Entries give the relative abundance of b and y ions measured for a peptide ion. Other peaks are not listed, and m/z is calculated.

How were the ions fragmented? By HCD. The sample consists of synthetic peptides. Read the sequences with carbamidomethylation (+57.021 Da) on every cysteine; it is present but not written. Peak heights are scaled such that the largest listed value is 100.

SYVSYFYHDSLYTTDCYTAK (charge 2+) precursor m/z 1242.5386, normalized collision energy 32
147.113, 24 (y1);
218.150, 41 (y2);
251.103, 100 (b2);
319.198, 57 (y3);
350.171, 51 (b3);
437.203, 30 (b4);
482.261, 22 (y4);
600.266, 20 (b5);
642.292, 66 (y5);
747.335, 22 (b6);
757.319, 24 (y6);
787.843, 35 (y13 2+);
858.366, 35 (y7);
959.414, 42 (y8);
1067.957, 26 (y17 2+);
1117.491, 16 (y18 2+);
1122.477, 37 (y9);
1133.967, 19 (b18 2+);
1249.516, 16 (b10);
1322.593, 27 (y11);
1362.600, 20 (b11);
1437.620, 40 (y12);
1525.663, 25 (b12);
1574.679, 59 (y13);
1737.742, 23 (y14);
1842.786, 18 (b15)

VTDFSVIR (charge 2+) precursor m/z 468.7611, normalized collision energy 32
175.119, 15 (y1);
201.123, 17 (b2);
288.203, 5 (y2);
316.150, 4 (b3);
387.271, 8 (y3);
474.303, 29 (y4);
621.372, 60 (y5);
736.399, 100 (y6);
837.446, 64 (y7)

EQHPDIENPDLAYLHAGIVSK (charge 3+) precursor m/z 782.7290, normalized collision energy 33
147.113, 43 (y1);
234.145, 65 (y2);
258.108, 4 (b2);
333.213, 22 (y3);
356.211, 27 (y7 2+);
395.167, 84 (b3);
412.753, 7 (y8 2+);
494.285, 8 (y9 2+);
503.319, 30 (y5);
529.803, 6 (y10 2+);
574.356, 52 (y6);
586.345, 7 (y11 2+);
588.252, 23 (b10 2+);
607.247, 6 (b5);
644.794, 22 (b11 2+);
680.312, 16 (b12 2+);
692.385, 17 (y13 2+);
711.415, 100 (y7);
720.331, 19 (b6);
824.499, 39 (y8);
963.417, 76 (b8);
976.510, 27 (y18 2+);
987.562, 54 (y9);
1058.599, 46 (y10);
1171.683, 16 (y11);
1175.496, 35 (b10);
1359.618, 8 (b12);
1383.763, 31 (y13)

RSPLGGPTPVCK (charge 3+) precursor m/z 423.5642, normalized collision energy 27
147.113, 8 (y1);
171.100, 7 (b3 2+);
227.642, 7 (b4 2+);
244.140, 17 (b2);
252.136, 16 (y4 2+);
256.153, 15 (b5 2+);
284.664, 7 (b6 2+);
307.143, 32 (y2);
333.190, 2 (b7 2+);
341.193, 5 (b3);
351.186, 18 (y6 2+);
383.714, 7 (b8 2+);
406.212, 8 (y3);
454.277, 24 (b4);
503.265, 91 (y4);
511.299, 39 (b5);
568.320, 100 (b6);
604.312, 17 (y5);
701.365, 10 (y6);
758.387, 3 (y7);
766.421, 5 (b8);
815.408, 9 (y8)